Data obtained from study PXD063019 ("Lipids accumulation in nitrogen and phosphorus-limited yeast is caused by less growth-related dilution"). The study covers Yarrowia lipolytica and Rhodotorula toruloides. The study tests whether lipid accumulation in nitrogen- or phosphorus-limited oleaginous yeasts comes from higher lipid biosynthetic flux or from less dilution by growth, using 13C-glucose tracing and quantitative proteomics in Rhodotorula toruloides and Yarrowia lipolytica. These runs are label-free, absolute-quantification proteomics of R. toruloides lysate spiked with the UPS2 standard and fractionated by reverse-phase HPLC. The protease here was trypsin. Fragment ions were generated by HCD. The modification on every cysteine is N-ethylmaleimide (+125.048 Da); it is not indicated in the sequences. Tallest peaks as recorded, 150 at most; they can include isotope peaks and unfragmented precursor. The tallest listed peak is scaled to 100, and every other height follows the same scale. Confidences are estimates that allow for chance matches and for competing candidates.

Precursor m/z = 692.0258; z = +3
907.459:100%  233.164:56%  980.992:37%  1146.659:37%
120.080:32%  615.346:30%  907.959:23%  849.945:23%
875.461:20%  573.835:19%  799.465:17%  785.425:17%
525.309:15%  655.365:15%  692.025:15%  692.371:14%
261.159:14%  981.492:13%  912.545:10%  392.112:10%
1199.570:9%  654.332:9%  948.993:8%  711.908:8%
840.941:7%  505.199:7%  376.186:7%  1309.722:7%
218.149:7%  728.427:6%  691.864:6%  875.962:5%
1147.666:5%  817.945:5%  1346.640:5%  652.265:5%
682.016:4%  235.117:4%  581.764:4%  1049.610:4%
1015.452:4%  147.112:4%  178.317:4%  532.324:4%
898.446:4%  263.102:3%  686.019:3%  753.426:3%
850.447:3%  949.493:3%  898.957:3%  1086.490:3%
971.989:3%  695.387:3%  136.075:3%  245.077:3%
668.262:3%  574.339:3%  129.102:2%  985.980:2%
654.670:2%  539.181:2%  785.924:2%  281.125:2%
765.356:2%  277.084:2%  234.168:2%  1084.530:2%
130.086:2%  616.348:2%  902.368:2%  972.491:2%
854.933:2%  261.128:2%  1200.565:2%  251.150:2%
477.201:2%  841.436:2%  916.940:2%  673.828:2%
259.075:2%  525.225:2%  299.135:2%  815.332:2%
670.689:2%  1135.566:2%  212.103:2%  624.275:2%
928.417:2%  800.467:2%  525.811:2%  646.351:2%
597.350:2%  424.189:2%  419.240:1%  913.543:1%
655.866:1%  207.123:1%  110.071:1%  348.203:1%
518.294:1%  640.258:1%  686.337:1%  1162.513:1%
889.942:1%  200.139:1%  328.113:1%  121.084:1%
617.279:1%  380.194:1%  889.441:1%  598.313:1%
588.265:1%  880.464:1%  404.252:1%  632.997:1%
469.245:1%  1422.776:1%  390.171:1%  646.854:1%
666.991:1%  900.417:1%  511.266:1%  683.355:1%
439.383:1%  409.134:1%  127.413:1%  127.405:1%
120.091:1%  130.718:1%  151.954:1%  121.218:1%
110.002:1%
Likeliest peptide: LFDEM(ox)IYPHLAIPNSVAK (near certain, 99%)
Molecular formula: C96H148N22O27S
Calculated monoisotopic mass: 2073.0605 Da
Error: -2.4 ppm
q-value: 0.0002
Precursor neutral mass: 2073.056 Da
Explained peaks:
imm(H)	110.071
imm(F)	120.080
imm(F) iso1	121.084
y1-H2O	129.102
y1-NH3	130.086
imm(Y)	136.075
y1	147.112
y2-H2O	200.139
PH-CO internal	207.123
PN internal	212.103
y2	218.149
a2	233.164
a2 iso1	234.168
PH internal	235.117
DE internal	245.077
HL internal	251.150
EM(ox)-H2O internal	259.075
M(ox)I internal	261.128
b2	261.159
FD internal	263.102
EM(ox) internal	277.084
PNS-H2O internal	281.125
PNS internal	299.135
PHL internal	348.203
b3	376.186
EM(ox)I internal	390.171
DEM(ox) internal	392.112
y4	404.252
PHLA internal	419.240
M(ox)IY internal	424.189
DEM(ox)I internal	505.199
IYPH internal	511.266
y5	518.294
y10++	525.309
y10++ iso1	525.811
PHLAI internal	532.324
FDEM(ox) internal	539.181
y11++	573.835
y11++ iso1	574.339
b9++	581.764
b5-CH4SO	588.265
y6-NH3	598.313
y6	615.346
y6 iso1	616.348
b5	652.265
y17+++	654.332
y17+++ iso1	654.670
y12++	655.365
y12++ iso1	655.866
precursor-CH4SO+++	670.689
b11++	673.828
precursor-H2O+++	686.019
precursor+++	692.025
y13++	711.908
y7	728.427
y14-CH4SO++	753.426
y14++	785.425
y14++ iso1	785.924
y8	799.465
y8 iso1	800.467
y15-CH4SO++	817.945
y15-H2O++	840.941
y15-H2O++ iso1	841.436
y15++	849.945
y15++ iso1	850.447
y16-CH4SO++	875.461
y16-CH4SO++ iso1	875.962
y16-H2O++	898.446
a7	900.417
y16++	907.459
y16++ iso1	907.959
y9	912.545
y9 iso1	913.543
b7	928.417
y17-CH4SO++	948.993
y17-CH4SO++ iso1	949.493
y17-H2O++	971.989
y17-H2O++ iso1	972.491
y17++	980.992
y17++ iso1	981.492
y10	1049.610
y11	1146.659
y11 iso1	1147.666
b9	1162.513
y12	1309.722
b11	1346.640